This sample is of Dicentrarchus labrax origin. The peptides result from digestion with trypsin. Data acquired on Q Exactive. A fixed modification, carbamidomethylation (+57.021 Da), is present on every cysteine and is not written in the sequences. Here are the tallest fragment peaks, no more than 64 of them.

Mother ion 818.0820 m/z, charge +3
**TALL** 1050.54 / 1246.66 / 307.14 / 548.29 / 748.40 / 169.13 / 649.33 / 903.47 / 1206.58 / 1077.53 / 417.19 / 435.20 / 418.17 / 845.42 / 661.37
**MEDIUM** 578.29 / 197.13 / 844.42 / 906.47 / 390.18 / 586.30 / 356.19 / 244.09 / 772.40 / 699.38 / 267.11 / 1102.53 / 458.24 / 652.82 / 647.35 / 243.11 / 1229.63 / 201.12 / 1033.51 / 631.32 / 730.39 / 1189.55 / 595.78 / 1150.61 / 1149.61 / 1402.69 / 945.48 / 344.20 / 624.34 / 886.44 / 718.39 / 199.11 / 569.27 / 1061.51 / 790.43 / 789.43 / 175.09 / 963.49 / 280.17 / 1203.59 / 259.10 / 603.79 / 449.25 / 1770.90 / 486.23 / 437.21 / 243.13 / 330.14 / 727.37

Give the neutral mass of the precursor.
2451.224 Da, found by subtracting 1.00728 from the m/z and multiplying the difference by 3.

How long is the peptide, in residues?
The peptide is 22 residues long.

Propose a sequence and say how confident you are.
TPLHEAVASGNEPVFNQLLQCK (firm)

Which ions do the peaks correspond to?
mz,ion
1050.54,y8
1246.66,y10
307.14,y2
548.29,y4
748.40,b7
169.13,PV-CO internal
649.33,b6
903.47,y7
1206.58,b12
1077.53,b11
417.19,y3-H2O
435.20,y3
418.17,y3-NH3
661.37,y5
578.29,b5
197.13,PV internal
906.47,b9
390.18,FNQ internal
586.30,PVFNQ internal
356.19,NQL internal
244.09,NE internal
772.40,y6-NH3
699.38,PVFNQL internal
267.11,HE internal
458.24,PVFN internal
647.35,PLHEAV internal
243.11,NQ internal
1229.63,y10-NH3
1033.51,y8-NH3
631.32,b6-H2O
730.39,b7-H2O
1189.55,b12-NH3
1150.61,y9 isotope
1149.61,y9
1402.69,b14
945.48,b10-H2O
344.20,PVF internal
886.44,y7-NH3
199.11,b2
790.43,y6 isotope
789.43,y6
963.49,b10
259.10,SGN internal
603.79,b12^2+
449.25,b4
437.21,HEAV internal
330.14,ASGN internal